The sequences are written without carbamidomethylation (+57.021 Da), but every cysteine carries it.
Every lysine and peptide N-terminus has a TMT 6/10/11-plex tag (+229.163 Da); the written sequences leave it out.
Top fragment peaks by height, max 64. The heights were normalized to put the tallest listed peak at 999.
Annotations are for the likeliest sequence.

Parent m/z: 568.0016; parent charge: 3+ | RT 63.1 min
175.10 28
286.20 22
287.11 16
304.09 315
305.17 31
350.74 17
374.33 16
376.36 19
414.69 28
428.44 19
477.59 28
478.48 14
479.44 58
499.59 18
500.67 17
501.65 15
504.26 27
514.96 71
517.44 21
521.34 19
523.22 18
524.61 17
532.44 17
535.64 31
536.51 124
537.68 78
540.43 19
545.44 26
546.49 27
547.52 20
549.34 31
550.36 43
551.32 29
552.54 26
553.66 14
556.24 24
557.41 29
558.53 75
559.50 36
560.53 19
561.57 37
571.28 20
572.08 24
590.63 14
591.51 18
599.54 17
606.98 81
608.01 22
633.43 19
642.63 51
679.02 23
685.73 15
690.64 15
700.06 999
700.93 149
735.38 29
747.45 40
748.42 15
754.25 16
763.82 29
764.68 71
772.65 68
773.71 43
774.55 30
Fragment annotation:
175.10 → y1 +R
304.09 → y2 +E
558.53 → y10++
514.96 → b5++
606.98 → b7++ +IA
642.63 → b8++ +A
700.06 → b9++ +D
764.68 → b10++ +E
286.20 → y2-H2O
Match: KLQEAIAADER (high)
Elemental formula: C68[13C]8H130N18[15N]2O23 | Calculated mass: 1700.9827 Da | Precursor mass error: +0.2 ppm | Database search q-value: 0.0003 | Order taken from the database: L2-A5, I6-A7

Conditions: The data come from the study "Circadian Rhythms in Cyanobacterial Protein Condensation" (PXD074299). The sample was obtained from Synechococcus elongatus PCC 7942 = FACHB-805. The sample: strain: PCC 7942; time: dawn; extract: insoluble pellet fraction. Enzyme: trypsin. Recorded with CID fragmentation (instrument: Orbitrap Fusion Lumos). MS2 resolution: low (0.5 m/z tolerance).